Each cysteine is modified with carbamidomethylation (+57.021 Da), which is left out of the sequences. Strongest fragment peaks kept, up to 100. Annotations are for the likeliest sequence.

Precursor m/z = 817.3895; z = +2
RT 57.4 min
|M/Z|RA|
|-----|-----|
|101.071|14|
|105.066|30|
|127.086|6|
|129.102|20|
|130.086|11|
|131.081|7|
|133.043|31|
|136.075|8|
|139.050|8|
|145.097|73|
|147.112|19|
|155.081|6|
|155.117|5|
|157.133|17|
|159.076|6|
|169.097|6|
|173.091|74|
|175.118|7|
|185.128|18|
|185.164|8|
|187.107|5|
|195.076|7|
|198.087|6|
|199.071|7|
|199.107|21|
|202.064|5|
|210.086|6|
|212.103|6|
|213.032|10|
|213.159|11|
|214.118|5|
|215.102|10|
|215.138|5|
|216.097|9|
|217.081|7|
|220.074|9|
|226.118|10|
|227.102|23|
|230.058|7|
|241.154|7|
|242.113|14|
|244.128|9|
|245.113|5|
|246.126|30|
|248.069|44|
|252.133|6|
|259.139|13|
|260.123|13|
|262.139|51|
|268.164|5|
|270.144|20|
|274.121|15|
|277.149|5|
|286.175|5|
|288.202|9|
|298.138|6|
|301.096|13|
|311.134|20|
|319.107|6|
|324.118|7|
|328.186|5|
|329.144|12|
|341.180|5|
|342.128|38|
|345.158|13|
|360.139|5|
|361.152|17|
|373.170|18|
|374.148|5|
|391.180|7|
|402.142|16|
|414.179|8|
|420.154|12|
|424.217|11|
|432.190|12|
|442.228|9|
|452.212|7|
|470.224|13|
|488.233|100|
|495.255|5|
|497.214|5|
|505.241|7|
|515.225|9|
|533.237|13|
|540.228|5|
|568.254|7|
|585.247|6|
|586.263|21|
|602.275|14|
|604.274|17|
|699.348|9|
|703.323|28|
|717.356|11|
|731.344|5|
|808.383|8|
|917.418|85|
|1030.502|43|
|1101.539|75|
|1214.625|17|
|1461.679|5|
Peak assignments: 147.112 = y1 +K, 262.139 = y2 +D, 391.180 = y3 +E, 488.233 = y4 +P, 602.275 = y5 +N, 703.323 = y6 +T, 917.418 = y8 +VD, 1030.502 = y9 +I, 1101.539 = y10 +A, 1214.625 = y11 +I, 1461.679 = y13 +SC, 731.344 = y13++, 173.091 = b2 +TA, 260.123 = b3 +S, 420.154 = b4 +C, 533.237 = b5 +I, 604.274 = b6 +A, 717.356 = b7 +I, 129.102 = y1-H2O, 130.086 = y1-NH3, 244.128 = y2-H2O, 245.113 = y2-NH3, 373.170 = y3-H2O, 470.224 = y4-H2O, 585.247 = y5-NH3, 155.081 = b2-H2O, 242.113 = b3-H2O, 402.142 = b4-H2O, 515.225 = b5-H2O, 586.263 = b6-H2O, 699.348 = b7-H2O, 145.097 = a2, 505.241 = a5, 808.383 = parent-H2O++, 131.081 = internal AS-CO, 157.133 = internal IA-CO, 159.076 = internal AS, 185.128 = internal IA, 185.164 = internal IV-CO, 187.107 = internal VD-CO, 198.087 = internal TN-H2O, 199.071 = internal DT-H2O, 199.107 = internal PE-CO, 212.103 = internal NP, 213.159 = internal IV, 215.102 = internal VD, 216.097 = internal TN, 217.081 = internal DT, 220.074 = internal SC-CO, 227.102 = internal PE, 230.058 = internal SC-H2O, 246.126 = internal CI-CO, 248.069 = internal SC, 274.121 = internal CI, 301.096 = internal ASC-H2O, 319.107 = internal ASC, 324.118 = internal PED-H2O, 328.186 = internal IVD, 342.128 = internal PED, 345.158 = internal CIA, 361.152 = internal SCI, 432.190 = internal ASCI, 133.043 = Imm-C(cam)
Peptide call: TASCIAIVDTNPEDK (99%)
Modifications: only the fixed ones; Chemical formula: C67H112N18O27S; Calculated mass: 1632.7665 Da; Mass error: -1.3 ppm; Matched intensity: 80%; Bond coverage: 12 of 14; Order not fixed by the main ion series: T1-A2, V8-D9

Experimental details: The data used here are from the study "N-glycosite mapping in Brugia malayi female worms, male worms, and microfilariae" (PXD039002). The sample originates from Brugia malayi. Sample conditions: material: microfilariae; time: microfilariae; treatment: PNGase F deglycosylation in 18O water; extract: total tryptic peptides (no enrichment). Digestion: trypsin. Measured on Q Exactive (HCD).